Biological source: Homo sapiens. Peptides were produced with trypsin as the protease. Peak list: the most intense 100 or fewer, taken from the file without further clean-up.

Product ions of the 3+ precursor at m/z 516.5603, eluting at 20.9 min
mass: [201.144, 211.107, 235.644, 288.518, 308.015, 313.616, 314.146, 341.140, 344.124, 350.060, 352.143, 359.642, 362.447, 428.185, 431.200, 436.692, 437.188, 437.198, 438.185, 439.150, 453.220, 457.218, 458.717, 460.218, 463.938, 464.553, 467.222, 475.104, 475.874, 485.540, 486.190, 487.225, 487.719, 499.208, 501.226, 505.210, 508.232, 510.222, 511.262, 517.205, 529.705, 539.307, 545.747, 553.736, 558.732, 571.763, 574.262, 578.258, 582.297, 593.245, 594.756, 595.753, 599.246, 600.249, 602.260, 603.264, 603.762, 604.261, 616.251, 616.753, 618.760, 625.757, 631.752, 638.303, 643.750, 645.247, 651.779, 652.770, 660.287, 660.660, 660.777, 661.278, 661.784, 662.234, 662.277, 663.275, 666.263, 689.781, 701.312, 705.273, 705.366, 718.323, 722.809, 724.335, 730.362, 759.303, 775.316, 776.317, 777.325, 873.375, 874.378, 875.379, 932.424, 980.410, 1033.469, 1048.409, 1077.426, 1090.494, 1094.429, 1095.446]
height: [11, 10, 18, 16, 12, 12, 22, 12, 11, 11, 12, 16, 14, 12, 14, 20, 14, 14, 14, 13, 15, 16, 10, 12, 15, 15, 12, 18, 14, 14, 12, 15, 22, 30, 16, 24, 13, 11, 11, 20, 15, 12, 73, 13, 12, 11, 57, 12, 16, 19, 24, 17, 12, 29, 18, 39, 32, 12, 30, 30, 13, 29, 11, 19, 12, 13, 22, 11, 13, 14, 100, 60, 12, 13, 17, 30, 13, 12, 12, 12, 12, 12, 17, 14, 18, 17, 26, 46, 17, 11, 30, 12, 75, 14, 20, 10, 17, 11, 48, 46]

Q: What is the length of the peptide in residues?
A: The peptide has 14 residues.

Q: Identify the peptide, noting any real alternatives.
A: {"NIDDGTSDRPYSHA": 0.99}

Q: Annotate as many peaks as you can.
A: b(2)-NH3+ 211.107; y(3)+ 314.146; int TSDR 460.218; b(9)++ 487.719; y(9)-H2O++ 508.232; y(10)++ 545.747; y(5)+ 574.262; y(11)-NH3++ 594.756; y(11)++ 603.264; y(11)++ isotope 603.762; y(11)++ 2nd isotope 604.261; b(6)+ 616.251; y(12)-H2O++ 651.779; b(12)-NH3++ 652.770; y(12)++ 660.777; y(12)++ isotope 661.278; y(12)++ 2nd isotope 661.784; y(6)+ 730.362; y(8)+ 932.424; y(9)+ 1033.469; y(10)+ 1090.494

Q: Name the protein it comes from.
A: Large ribosomal subunit protein eL27 (RPL27, P61353), residues 28 to 41.